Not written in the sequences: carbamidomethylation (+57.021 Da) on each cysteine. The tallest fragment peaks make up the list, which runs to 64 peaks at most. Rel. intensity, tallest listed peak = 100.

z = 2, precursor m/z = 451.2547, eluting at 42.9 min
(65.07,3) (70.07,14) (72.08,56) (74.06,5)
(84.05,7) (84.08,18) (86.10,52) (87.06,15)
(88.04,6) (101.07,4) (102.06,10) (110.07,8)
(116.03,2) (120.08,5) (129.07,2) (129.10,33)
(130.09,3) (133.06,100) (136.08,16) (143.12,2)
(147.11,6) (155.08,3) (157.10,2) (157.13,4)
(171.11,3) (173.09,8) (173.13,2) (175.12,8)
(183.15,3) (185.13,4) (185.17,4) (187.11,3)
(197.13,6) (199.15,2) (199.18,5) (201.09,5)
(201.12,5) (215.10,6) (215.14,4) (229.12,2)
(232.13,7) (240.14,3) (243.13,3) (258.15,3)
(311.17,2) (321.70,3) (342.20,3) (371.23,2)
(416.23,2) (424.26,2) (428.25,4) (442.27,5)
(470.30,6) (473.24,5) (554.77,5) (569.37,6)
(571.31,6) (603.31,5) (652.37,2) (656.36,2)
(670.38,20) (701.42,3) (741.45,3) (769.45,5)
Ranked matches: {"AEKIEVVN": "98%"}
Formula: C39H68N10O14 | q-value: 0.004 | Neutral mass: 900.495 Da | Peptide ends: one end was not made by the enzyme | Order not fixed by the main ion series: A1-E2, K3-I4
Fragment annotation: {"immonium V": 72.08, "immonium E-H2O": 84.05, "immonium K-NH3": 84.08, "immonium L/I": 86.10, "immonium N": 87.06, "immonium E": 102.06, "y1-NH3": 116.03, "y1": 133.06, "a2": 173.09, "internal VV": 199.15, "b2": 201.09, "internal EV-CO": 201.12, "y2-NH3": 215.10, "internal IE-CO": 215.14, "internal EV": 229.12, "y2": 232.13, "internal EK-H2O": 240.14, "internal IE": 243.13, "internal EK": 258.15, "b3-H2O": 311.17, "internal IEV": 342.20, "internal EKI": 371.23, "b4-H2O": 424.26, "b4": 442.27, "internal KIEV": 470.30, "b5": 571.31, "b6-H2O": 652.37, "b6": 670.38, "y6": 701.42, "a7": 741.45, "b7": 769.45}

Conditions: Peptides were generated by digestion with trypsin. The instrument was Q Exactive, and the fragmentation method was HCD.